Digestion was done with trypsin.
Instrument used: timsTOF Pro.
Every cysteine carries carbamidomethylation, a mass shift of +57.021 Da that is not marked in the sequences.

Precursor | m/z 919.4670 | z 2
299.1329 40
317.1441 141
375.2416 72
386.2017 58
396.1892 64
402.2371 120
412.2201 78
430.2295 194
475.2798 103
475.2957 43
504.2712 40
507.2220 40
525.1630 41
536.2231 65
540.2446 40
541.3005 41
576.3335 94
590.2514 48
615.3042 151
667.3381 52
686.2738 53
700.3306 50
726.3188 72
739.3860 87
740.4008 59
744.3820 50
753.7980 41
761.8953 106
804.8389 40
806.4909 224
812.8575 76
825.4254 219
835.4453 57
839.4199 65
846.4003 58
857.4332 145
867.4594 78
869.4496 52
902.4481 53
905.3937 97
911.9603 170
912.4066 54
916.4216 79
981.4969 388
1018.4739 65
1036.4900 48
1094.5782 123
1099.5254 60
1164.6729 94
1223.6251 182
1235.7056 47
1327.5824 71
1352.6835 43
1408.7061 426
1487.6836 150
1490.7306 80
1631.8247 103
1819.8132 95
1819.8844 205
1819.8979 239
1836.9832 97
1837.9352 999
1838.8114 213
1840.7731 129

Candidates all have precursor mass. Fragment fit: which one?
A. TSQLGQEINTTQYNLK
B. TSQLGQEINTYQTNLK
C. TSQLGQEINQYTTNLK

Result: C, TSQLGQEINQYTTNLK.

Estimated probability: 0.99
Peak assignments: b3-18 (299.13) | b3 (317.14) | int(SQLG) (386.20) | b4-18 (412.22) | b4 (430.23) | y4 (475.28) | int(NQYT) (507.22) | y5 (576.33) | b6 (615.30) | y11-18^2 (667.34) | y6 (739.39) | y14^2 (825.43) | b8-18 (839.42) | b8 (857.43) | y7 (867.46) | y8 (981.50) | y9 (1094.58) | b10 (1099.53) | y10 (1223.63) | y12 (1408.71) | y14-18 (1631.82)